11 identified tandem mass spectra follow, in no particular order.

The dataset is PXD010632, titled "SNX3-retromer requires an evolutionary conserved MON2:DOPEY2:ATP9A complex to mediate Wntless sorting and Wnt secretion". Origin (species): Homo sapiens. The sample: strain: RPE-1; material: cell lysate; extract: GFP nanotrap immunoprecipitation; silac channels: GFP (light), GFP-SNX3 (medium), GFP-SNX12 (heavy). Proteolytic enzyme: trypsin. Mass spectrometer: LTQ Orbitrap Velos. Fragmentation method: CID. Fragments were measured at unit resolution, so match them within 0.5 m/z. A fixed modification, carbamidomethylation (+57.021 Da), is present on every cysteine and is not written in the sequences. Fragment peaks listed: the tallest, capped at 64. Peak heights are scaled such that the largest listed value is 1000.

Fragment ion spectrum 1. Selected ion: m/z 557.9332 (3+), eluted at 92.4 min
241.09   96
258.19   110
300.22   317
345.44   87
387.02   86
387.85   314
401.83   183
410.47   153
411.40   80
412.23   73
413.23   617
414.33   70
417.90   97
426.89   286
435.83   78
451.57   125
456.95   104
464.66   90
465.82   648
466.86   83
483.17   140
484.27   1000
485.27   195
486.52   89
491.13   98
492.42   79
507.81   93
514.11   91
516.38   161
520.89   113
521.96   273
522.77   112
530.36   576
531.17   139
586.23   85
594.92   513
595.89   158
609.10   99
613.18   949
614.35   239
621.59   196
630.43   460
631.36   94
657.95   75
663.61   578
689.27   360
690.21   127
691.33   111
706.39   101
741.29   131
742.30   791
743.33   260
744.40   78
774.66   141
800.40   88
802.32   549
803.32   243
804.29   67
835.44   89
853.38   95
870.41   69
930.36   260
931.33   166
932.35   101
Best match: CLHMFLQEEAIDR(+10) (99%)
Protein: Sorting nexin-12 (SNX12, Q9UMY4)
Fragment annotation:
241.09   96 ?
258.19   110 ?
300.22   317 y_2
345.44   87 ?
387.02   86 ?
387.85   314 ?
401.83   183 b_6²⁺
410.47   153 ?
411.40   80 ?
412.23   73 ?
413.23   617 y_3
414.33   70 y_3 isotope
417.90   97 ?
426.89   286 ?
435.83   78 y_7²⁺
451.57   125 ?
456.95   104 ?
464.66   90 ?
465.82   648 b_7²⁺
466.86   83 ?
483.17   140 ?
484.27   1000 y_4
485.27   195 y_4 isotope
486.52   89 ?
491.13   98 ?
492.42   79 y_8²⁺
507.81   93 ?
514.11   91 ?
516.38   161 ?
520.89   113 ?
521.96   273 ?
522.77   112 ?
530.36   576 b_8²⁺
531.17   139 ?
586.23   85 ?
594.92   513 b_9²⁺
595.89   158 ?
609.10   99 ?
613.18   949 y_5
614.35   239 y_5 isotope
621.59   196 ?
630.43   460 b_10²⁺
631.36   94 ?
657.95   75 ?
663.61   578 ?
689.27   360 b_5
690.21   127 b_5 isotope
691.33   111 ?
706.39   101 ?
741.29   131 ?
742.30   791 y_6
743.33   260 y_6 isotope
744.40   78 ?
774.66   141 ?
800.40   88 ?
802.32   549 b_6
803.32   243 b_6 isotope
804.29   67 ?
835.44   89 ?
853.38   95 y_7-NH3
870.41   69 y_7
930.36   260 b_7
931.33   166 b_7 isotope
932.35   101 ?

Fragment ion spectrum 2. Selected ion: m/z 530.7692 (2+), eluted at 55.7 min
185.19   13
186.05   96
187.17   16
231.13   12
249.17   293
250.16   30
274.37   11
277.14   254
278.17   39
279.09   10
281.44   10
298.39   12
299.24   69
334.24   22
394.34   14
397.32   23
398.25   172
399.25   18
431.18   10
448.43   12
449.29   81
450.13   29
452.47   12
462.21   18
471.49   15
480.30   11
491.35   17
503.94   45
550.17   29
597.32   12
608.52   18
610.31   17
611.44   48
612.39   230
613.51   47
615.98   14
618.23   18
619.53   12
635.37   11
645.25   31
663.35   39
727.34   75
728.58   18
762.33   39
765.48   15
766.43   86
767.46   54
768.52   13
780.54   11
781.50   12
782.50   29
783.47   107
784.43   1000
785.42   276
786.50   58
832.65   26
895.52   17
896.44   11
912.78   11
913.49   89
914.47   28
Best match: FEGDTLVNR(+10) (99%)
Protein: Green fluorescent protein (GFP, P42212)
Fragment annotation:
185.19   13 ?
186.05   96 ?
187.17   16 ?
231.13   12 ?
249.17   293 a_2
250.16   30 ?
274.37   11 ?
277.14   254 b_2
278.17   39 ?
279.09   10 ?
281.44   10 ?
298.39   12 ?
299.24   69 y_2
334.24   22 b_3
394.34   14 ?
397.32   23 ?
398.25   172 y_3
399.25   18 y_3 isotope
431.18   10 ?
448.43   12 ?
449.29   81 b_4
450.13   29 b_4 isotope
452.47   12 ?
462.21   18 ?
471.49   15 ?
480.30   11 ?
491.35   17 ?
503.94   45 ?
550.17   29 b_5
597.32   12 ?
608.52   18 ?
610.31   17 ?
611.44   48 ?
612.39   230 y_5
613.51   47 y_5 isotope
615.98   14 ?
618.23   18 ?
619.53   12 ?
635.37   11 ?
645.25   31 b_6-H2O
663.35   39 b_6
727.34   75 y_6
728.58   18 ?
762.33   39 b_7
765.48   15 ?
766.43   86 y_7-H2O
767.46   54 ?
768.52   13 ?
780.54   11 ?
781.50   12 ?
782.50   29 ?
783.47   107 ?
784.43   1000 y_7
785.42   276 y_7 isotope
786.50   58 ?
832.65   26 ?
895.52   17 ?
896.44   11 ?
912.78   11 ?
913.49   89 y_8
914.47   28 y_8 isotope

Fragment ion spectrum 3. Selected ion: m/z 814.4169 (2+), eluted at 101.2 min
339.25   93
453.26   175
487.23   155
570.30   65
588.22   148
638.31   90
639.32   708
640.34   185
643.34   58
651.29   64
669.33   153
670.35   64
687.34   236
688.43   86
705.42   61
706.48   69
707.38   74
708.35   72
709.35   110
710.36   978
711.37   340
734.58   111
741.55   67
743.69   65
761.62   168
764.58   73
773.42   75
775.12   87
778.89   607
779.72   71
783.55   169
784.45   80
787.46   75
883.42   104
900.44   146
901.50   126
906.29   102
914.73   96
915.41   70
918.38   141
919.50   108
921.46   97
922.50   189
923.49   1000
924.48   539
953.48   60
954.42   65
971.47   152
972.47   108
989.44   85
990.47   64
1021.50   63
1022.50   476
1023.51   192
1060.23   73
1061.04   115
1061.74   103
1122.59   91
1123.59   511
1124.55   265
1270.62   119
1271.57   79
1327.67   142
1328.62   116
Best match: AAGTGFTVNVAWNGPR(+10) (99%)
Protein: Protein deacetylase HDAC6 (HDAC6, Q9UBN7)
Fragment annotation:
339.25   93 y_3
453.26   175 y_4
487.23   155 b_6-H2O
570.30   65 ?
588.22   148 b_7-H2O
638.31   90 ?
639.32   708 y_5
640.34   185 y_5 isotope
643.34   58 ?
651.29   64 ?
669.33   153 ?
670.35   64 ?
687.34   236 b_8-H2O
688.43   86 b_8-H2O isotope
705.42   61 b_8
706.48   69 ?
707.38   74 ?
708.35   72 ?
709.35   110 ?
710.36   978 y_6
711.37   340 y_6 isotope
734.58   111 ?
741.55   67 ?
743.69   65 ?
761.62   168 ?
764.58   73 ?
773.42   75 ?
775.12   87 ?
778.89   607 y_15²⁺
779.72   71 ?
783.55   169 ?
784.45   80 ?
787.46   75 ?
883.42   104 ?
900.44   146 b_10-H2O
901.50   126 ?
906.29   102 ?
914.73   96 ?
915.41   70 ?
918.38   141 b_10
919.50   108 ?
921.46   97 ?
922.50   189 ?
923.49   1000 y_8
924.48   539 y_8 isotope
953.48   60 ?
954.42   65 ?
971.47   152 b_11-H2O
972.47   108 ?
989.44   85 b_11
990.47   64 b_11 isotope
1021.50   63 ?
1022.50   476 y_9
1023.51   192 y_9 isotope
1060.23   73 ?
1061.04   115 ?
1061.74   103 ?
1122.59   91 ?
1123.59   511 y_10
1124.55   265 y_10 isotope
1270.62   119 y_11
1271.57   79 ?
1327.67   142 y_12
1328.62   116 ?

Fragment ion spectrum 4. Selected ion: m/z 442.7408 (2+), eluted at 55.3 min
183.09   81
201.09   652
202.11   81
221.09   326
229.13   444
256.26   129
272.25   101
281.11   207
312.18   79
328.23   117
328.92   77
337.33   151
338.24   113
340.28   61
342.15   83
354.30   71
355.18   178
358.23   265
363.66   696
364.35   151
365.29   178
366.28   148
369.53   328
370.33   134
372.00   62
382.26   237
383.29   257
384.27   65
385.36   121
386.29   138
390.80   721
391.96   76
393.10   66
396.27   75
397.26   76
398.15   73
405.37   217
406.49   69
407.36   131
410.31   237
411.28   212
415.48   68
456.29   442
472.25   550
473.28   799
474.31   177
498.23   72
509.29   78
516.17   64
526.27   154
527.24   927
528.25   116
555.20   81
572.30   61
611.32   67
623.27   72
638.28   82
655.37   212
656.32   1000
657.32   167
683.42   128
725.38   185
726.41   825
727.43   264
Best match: DLEASIAR(+10) (99%)
Protein: Cytoplasmic dynein 1 heavy chain 1 (DYNC1H1, Q14204)
Fragment annotation:
183.09   81 ?
201.09   652 a_2
202.11   81 ?
221.09   326 ?
229.13   444 b_2
256.26   129 y_2
272.25   101 ?
281.11   207 ?
312.18   79 ?
328.23   117 ?
328.92   77 y_6²⁺
337.33   151 ?
338.24   113 ?
340.28   61 b_3-H2O
342.15   83 ?
354.30   71 ?
355.18   178 ?
358.23   265 b_3
363.66   696 ?
364.35   151 ?
365.29   178 ?
366.28   148 ?
369.53   328 y_3
370.33   134 ?
372.00   62 ?
382.26   237 ?
383.29   257 ?
384.27   65 ?
385.36   121 y_7²⁺
386.29   138 ?
390.80   721 ?
391.96   76 ?
393.10   66 ?
396.27   75 ?
397.26   76 ?
398.15   73 ?
405.37   217 ?
406.49   69 ?
407.36   131 ?
410.31   237 ?
411.28   212 ?
415.48   68 ?
456.29   442 y_4
472.25   550 ?
473.28   799 ?
474.31   177 ?
498.23   72 b_5-H2O
509.29   78 y_5-H2O
516.17   64 b_5
526.27   154 ?
527.24   927 y_5
528.25   116 y_5 isotope
555.20   81 ?
572.30   61 ?
611.32   67 b_6-H2O
623.27   72 ?
638.28   82 ?
655.37   212 ?
656.32   1000 y_6
657.32   167 y_6 isotope
683.42   128 ?
725.38   185 ?
726.41   825 ?
727.43   264 ?

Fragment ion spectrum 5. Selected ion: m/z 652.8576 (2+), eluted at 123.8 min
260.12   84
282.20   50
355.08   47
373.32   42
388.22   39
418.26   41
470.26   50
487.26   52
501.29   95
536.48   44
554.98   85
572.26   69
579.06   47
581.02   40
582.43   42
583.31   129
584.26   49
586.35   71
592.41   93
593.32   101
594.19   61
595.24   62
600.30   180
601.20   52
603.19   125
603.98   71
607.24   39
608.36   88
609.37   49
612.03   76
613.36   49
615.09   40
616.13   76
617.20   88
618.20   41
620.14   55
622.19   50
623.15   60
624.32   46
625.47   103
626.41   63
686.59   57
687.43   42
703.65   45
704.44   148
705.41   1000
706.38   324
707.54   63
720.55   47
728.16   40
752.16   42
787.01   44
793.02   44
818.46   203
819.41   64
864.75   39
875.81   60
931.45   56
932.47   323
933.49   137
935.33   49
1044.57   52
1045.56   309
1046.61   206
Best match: VCLNLPYFLR(+10) (99%)
Protein: E3 ubiquitin-protein ligase UBR4 (UBR4, Q5T4S7)
Fragment annotation:
260.12   84 b_2
282.20   50 ?
355.08   47 b_3-H2O
373.32   42 b_3
388.22   39 ?
418.26   41 ?
470.26   50 b_4-NH3
487.26   52 b_4
501.29   95 ?
536.48   44 ?
554.98   85 ?
572.26   69 a_5
579.06   47 ?
581.02   40 ?
582.43   42 ?
583.31   129 b_5-NH3
584.26   49 b_5-NH3 isotope
586.35   71 ?
592.41   93 ?
593.32   101 ?
594.19   61 ?
595.24   62 ?
600.30   180 b_5
601.20   52 b_5 isotope
603.19   125 y_9²⁺
603.98   71 ?
607.24   39 ?
608.36   88 y_4
609.37   49 ?
612.03   76 ?
613.36   49 ?
615.09   40 ?
616.13   76 ?
617.20   88 ?
618.20   41 ?
620.14   55 ?
622.19   50 ?
623.15   60 ?
624.32   46 ?
625.47   103 ?
626.41   63 ?
686.59   57 ?
687.43   42 ?
703.65   45 ?
704.44   148 ?
705.41   1000 y_5
706.38   324 y_5 isotope
707.54   63 ?
720.55   47 ?
728.16   40 ?
752.16   42 ?
787.01   44 ?
793.02   44 ?
818.46   203 y_6
819.41   64 y_6 isotope
864.75   39 ?
875.81   60 ?
931.45   56 ?
932.47   323 y_7
933.49   137 y_7 isotope
935.33   49 ?
1044.57   52 ?
1045.56   309 y_8
1046.61   206 y_8 isotope

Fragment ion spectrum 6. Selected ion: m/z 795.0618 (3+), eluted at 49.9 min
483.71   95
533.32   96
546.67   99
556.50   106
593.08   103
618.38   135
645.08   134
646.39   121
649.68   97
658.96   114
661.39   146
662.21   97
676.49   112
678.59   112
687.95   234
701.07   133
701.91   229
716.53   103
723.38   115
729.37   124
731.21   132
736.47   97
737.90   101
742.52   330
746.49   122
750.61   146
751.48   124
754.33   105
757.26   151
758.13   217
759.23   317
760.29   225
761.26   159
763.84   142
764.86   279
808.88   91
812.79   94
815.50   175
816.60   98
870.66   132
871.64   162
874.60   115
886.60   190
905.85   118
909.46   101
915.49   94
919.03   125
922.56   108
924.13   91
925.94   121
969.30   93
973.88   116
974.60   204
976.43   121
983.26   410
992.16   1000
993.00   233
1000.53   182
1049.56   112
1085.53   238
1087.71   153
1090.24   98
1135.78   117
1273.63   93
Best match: IPAHQVLYSTSGENASGK(+8)YCGK(+8) (99%)
Protein: Myoferlin (MYOF, Q9NZM1)
Fragment annotation:
483.71   95 ?
533.32   96 ?
546.67   99 ?
556.50   106 ?
593.08   103 ?
618.38   135 ?
645.08   134 ?
646.39   121 b_6
649.68   97 ?
658.96   114 ?
661.39   146 ?
662.21   97 ?
676.49   112 ?
678.59   112 ?
687.95   234 y_13²⁺
701.07   133 ?
701.91   229 ?
716.53   103 ?
723.38   115 ?
729.37   124 ?
731.21   132 ?
736.47   97 ?
737.90   101 ?
742.52   330 b_7-NH3
746.49   122 ?
750.61   146 ?
751.48   124 ?
754.33   105 ?
757.26   151 ?
758.13   217 ?
759.23   317 b_7
760.29   225 ?
761.26   159 ?
763.84   142 ?
764.86   279 ?
808.88   91 ?
812.79   94 ?
815.50   175 y_7
816.60   98 y_7 isotope
870.66   132 ?
871.64   162 ?
874.60   115 ?
886.60   190 y_8
905.85   118 ?
909.46   101 ?
915.49   94 ?
919.03   125 y_17²⁺
922.56   108 b_8
924.13   91 ?
925.94   121 ?
969.30   93 ?
973.88   116 ?
974.60   204 ?
976.43   121 ?
983.26   410 y_18²⁺
992.16   1000 ?
993.00   233 ?
1000.53   182 y_9
1049.56   112 ?
1085.53   238 ?
1087.71   153 ?
1090.24   98 ?
1135.78   117 y_21²⁺
1273.63   93 y_12

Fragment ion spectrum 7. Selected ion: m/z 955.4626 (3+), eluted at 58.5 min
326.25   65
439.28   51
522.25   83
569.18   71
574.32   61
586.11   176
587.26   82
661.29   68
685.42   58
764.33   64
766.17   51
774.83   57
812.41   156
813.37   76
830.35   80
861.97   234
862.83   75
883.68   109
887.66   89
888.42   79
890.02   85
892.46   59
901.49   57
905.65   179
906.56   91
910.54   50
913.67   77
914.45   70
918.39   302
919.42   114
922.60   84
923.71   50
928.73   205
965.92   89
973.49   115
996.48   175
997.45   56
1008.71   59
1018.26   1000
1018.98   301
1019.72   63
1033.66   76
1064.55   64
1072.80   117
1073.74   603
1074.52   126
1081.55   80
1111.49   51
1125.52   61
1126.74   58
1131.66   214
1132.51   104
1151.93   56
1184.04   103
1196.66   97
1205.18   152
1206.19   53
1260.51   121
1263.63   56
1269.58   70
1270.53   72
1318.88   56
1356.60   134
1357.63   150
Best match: QAQQM(ox)VQPQSPVAVSQSK(+8)PGCYDNGK(+8) (90%)
Protein: Fibronectin (FN1, P02751)
Fragment annotation:
326.25   65 y_3
439.28   51 b_4-NH3
522.25   83 ?
569.18   71 ?
574.32   61 ?
586.11   176 b_5-NH3 or y_5-H2O
587.26   82 ?
661.29   68 ?
685.42   58 ?
764.33   64 y_6
766.17   51 ?
774.83   57 ?
812.41   156 b_7-H2O
813.37   76 ?
830.35   80 b_7
861.97   234 y_16²⁺
862.83   75 ?
883.68   109 ?
887.66   89 ?
888.42   79 ?
890.02   85 ?
892.46   59 ?
901.49   57 ?
905.65   179 y_17²⁺
906.56   91 ?
910.54   50 ?
913.67   77 ?
914.45   70 ?
918.39   302 y_8
919.42   114 y_8 isotope
922.60   84 ?
923.71   50 ?
928.73   205 ?
965.92   89 ?
973.49   115 ?
996.48   175 ?
997.45   56 ?
1008.71   59 ?
1018.26   1000 y_19²⁺
1018.98   301 ?
1019.72   63 ?
1033.66   76 ?
1064.55   64 ?
1072.80   117 ?
1073.74   603 ?
1074.52   126 ?
1081.55   80 ?
1111.49   51 ?
1125.52   61 b_10-NH3
1126.74   58 ?
1131.66   214 y_21²⁺
1132.51   104 ?
1151.93   56 ?
1184.04   103 ?
1196.66   97 ?
1205.18   152 y_22²⁺
1206.19   53 ?
1260.51   121 ?
1263.63   56 ?
1269.58   70 y_11
1270.53   72 ?
1318.88   56 ?
1356.60   134 y_12
1357.63   150 ?

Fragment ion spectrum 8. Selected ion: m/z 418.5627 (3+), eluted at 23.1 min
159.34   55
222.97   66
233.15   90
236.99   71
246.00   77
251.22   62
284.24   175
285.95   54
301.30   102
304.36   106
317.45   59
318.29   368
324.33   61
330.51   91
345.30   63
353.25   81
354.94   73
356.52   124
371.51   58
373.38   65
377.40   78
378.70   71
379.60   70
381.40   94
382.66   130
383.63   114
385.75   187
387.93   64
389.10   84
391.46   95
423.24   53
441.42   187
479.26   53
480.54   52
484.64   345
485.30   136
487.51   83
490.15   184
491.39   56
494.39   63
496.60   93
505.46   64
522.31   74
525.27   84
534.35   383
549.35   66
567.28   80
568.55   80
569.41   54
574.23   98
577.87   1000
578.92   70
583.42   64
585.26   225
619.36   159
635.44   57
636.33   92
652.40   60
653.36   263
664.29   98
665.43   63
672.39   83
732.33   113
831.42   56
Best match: VSVHVIEGDHR(+6) (99%)
Protein: Fatty acid synthase (FASN, P49327)
Fragment annotation:
159.34   55 ?
222.97   66 ?
233.15   90 ?
236.99   71 ?
246.00   77 ?
251.22   62 ?
284.24   175 ?
285.95   54 ?
301.30   102 y_5-H2O²⁺ or y_2-NH3
304.36   106 ?
317.45   59 ?
318.29   368 y_2 or b_6²⁺
324.33   61 ?
330.51   91 ?
345.30   63 ?
353.25   81 ?
354.94   73 ?
356.52   124 ?
371.51   58 ?
373.38   65 ?
377.40   78 ?
378.70   71 ?
379.60   70 ?
381.40   94 ?
382.66   130 b_7²⁺
383.63   114 ?
385.75   187 y_10³⁺
387.93   64 ?
389.10   84 ?
391.46   95 ?
423.24   53 b_4
441.42   187 ?
479.26   53 ?
480.54   52 ?
484.64   345 y_8²⁺
485.30   136 ?
487.51   83 ?
490.15   184 y_4
491.39   56 ?
494.39   63 ?
496.60   93 ?
505.46   64 ?
522.31   74 b_5
525.27   84 ?
534.35   383 y_9²⁺
549.35   66 ?
567.28   80 ?
568.55   80 ?
569.41   54 ?
574.23   98 ?
577.87   1000 y_10²⁺
578.92   70 ?
583.42   64 ?
585.26   225 ?
619.36   159 y_5
635.44   57 b_6
636.33   92 ?
652.40   60 ?
653.36   263 ?
664.29   98 ?
665.43   63 ?
672.39   83 ?
732.33   113 y_6
831.42   56 y_7

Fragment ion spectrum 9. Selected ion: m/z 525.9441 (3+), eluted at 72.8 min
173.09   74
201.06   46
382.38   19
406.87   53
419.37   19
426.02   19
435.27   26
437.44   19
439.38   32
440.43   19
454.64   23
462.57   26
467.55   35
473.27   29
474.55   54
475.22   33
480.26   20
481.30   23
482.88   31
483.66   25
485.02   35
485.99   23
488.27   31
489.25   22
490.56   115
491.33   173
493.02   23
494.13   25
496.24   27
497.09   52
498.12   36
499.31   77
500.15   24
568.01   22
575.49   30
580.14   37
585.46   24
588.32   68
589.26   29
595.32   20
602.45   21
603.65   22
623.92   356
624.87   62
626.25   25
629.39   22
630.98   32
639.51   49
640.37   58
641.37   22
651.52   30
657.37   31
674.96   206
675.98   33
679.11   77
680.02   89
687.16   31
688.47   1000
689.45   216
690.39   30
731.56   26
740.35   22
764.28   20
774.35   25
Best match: SLEAQVAHADQQLR(+10) (99%)
Protein: Nuclear mitotic apparatus protein 1 (NUMA1, Q14980)
Fragment annotation:
173.09   74 a_2
201.06   46 ?
382.38   19 ?
406.87   53 ?
419.37   19 ?
426.02   19 ?
435.27   26 ?
437.44   19 ?
439.38   32 ?
440.43   19 ?
454.64   23 ?
462.57   26 ?
467.55   35 ?
473.27   29 ?
474.55   54 ?
475.22   33 ?
480.26   20 ?
481.30   23 ?
482.88   31 ?
483.66   25 ?
485.02   35 ?
485.99   23 ?
488.27   31 ?
489.25   22 ?
490.56   115 ?
491.33   173 y_13-H2O³⁺ or y_13-NH3³⁺
493.02   23 ?
494.13   25 ?
496.24   27 ?
497.09   52 ?
498.12   36 ?
499.31   77 ?
500.15   24 ?
568.01   22 ?
575.49   30 ?
580.14   37 ?
585.46   24 ?
588.32   68 ?
589.26   29 ?
595.32   20 ?
602.45   21 ?
603.65   22 ?
623.92   356 y_11²⁺
624.87   62 ?
626.25   25 ?
629.39   22 ?
630.98   32 ?
639.51   49 ?
640.37   58 ?
641.37   22 ?
651.52   30 ?
657.37   31 ?
674.96   206 ?
675.98   33 ?
679.11   77 ?
680.02   89 ?
687.16   31 ?
688.47   1000 y_12²⁺
689.45   216 ?
690.39   30 ?
731.56   26 ?
740.35   22 y_6
764.28   20 ?
774.35   25 ?

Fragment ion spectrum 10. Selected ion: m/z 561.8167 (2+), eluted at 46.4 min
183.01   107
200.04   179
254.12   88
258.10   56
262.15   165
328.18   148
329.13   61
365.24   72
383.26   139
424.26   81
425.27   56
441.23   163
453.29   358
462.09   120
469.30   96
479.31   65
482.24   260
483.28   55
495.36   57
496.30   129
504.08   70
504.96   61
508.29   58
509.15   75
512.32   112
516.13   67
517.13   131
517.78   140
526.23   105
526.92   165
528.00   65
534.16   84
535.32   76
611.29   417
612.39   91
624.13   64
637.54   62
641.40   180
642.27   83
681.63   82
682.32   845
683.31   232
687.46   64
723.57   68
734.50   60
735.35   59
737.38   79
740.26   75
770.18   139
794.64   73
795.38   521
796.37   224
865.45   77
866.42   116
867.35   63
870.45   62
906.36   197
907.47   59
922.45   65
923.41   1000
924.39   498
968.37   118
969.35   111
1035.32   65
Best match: AQQLAEVEVK(+8) (99%)
Protein: Major vault protein (MVP, Q14764)
Fragment annotation:
183.01   107 b_2-NH3
200.04   179 b_2
254.12   88 y_2
258.10   56 ?
262.15   165 ?
328.18   148 b_3
329.13   61 ?
365.24   72 y_3-H2O
383.26   139 y_3
424.26   81 b_4-NH3
425.27   56 ?
441.23   163 b_4
453.29   358 y_8-H2O²⁺
462.09   120 ?
469.30   96 ?
479.31   65 ?
482.24   260 y_4
483.28   55 y_4 isotope
495.36   57 ?
496.30   129 ?
504.08   70 ?
504.96   61 ?
508.29   58 ?
509.15   75 ?
512.32   112 b_5
516.13   67 ?
517.13   131 ?
517.78   140 ?
526.23   105 y_9²⁺
526.92   165 ?
528.00   65 ?
534.16   84 ?
535.32   76 ?
611.29   417 y_5
612.39   91 y_5 isotope
624.13   64 b_6-NH3
637.54   62 ?
641.40   180 b_6
642.27   83 b_6 isotope
681.63   82 ?
682.32   845 y_6
683.31   232 y_6 isotope
687.46   64 ?
723.57   68 ?
734.50   60 ?
735.35   59 ?
737.38   79 ?
740.26   75 b_7
770.18   139 ?
794.64   73 ?
795.38   521 y_7
796.37   224 y_7 isotope
865.45   77 ?
866.42   116 ?
867.35   63 ?
870.45   62 ?
906.36   197 y_8-NH3
907.47   59 y_8-NH3 isotope
922.45   65 ?
923.41   1000 y_8
924.39   498 y_8 isotope
968.37   118 b_9
969.35   111 ?
1035.32   65 ?

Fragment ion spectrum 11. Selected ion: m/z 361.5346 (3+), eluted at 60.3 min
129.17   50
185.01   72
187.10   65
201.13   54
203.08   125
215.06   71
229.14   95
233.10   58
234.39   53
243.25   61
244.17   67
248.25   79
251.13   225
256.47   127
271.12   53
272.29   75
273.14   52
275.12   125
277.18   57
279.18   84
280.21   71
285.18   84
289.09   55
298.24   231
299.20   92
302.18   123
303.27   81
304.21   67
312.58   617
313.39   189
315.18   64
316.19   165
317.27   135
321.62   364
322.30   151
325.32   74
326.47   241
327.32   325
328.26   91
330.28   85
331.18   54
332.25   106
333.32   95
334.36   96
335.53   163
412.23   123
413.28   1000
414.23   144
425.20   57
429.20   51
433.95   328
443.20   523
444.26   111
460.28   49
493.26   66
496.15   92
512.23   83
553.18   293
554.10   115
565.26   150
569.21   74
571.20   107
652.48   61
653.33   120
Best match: ER(+10)FAGVDIR(+10) (99%)
Protein: Small ribosomal subunit protein uS9 (RPS16, P62249)
Fragment annotation:
129.17   50 ?
185.01   72 y_1
187.10   65 ?
201.13   54 ?
203.08   125 ?
215.06   71 ?
229.14   95 ?
233.10   58 ?
234.39   53 ?
243.25   61 ?
244.17   67 ?
248.25   79 ?
251.13   225 ?
256.47   127 ?
271.12   53 ?
272.29   75 ?
273.14   52 ?
275.12   125 ?
277.18   57 ?
279.18   84 b_2-NH3
280.21   71 ?
285.18   84 y_5²⁺
289.09   55 ?
298.24   231 y_2
299.20   92 ?
302.18   123 ?
303.27   81 ?
304.21   67 ?
312.58   617 ?
313.39   189 ?
315.18   64 ?
316.19   165 ?
317.27   135 ?
321.62   364 ?
322.30   151 ?
325.32   74 ?
326.47   241 ?
327.32   325 ?
328.26   91 ?
330.28   85 ?
331.18   54 ?
332.25   106 ?
333.32   95 ?
334.36   96 ?
335.53   163 ?
412.23   123 ?
413.28   1000 y_3
414.23   144 y_3 isotope
425.20   57 b_3-H2O
429.20   51 ?
433.95   328 ?
443.20   523 b_3
444.26   111 b_3 isotope
460.28   49 ?
493.26   66 ?
496.15   92 ?
512.23   83 y_4
553.18   293 ?
554.10   115 ?
565.26   150 ?
569.21   74 y_5
571.20   107 b_5
652.48   61 ?
653.33   120 ?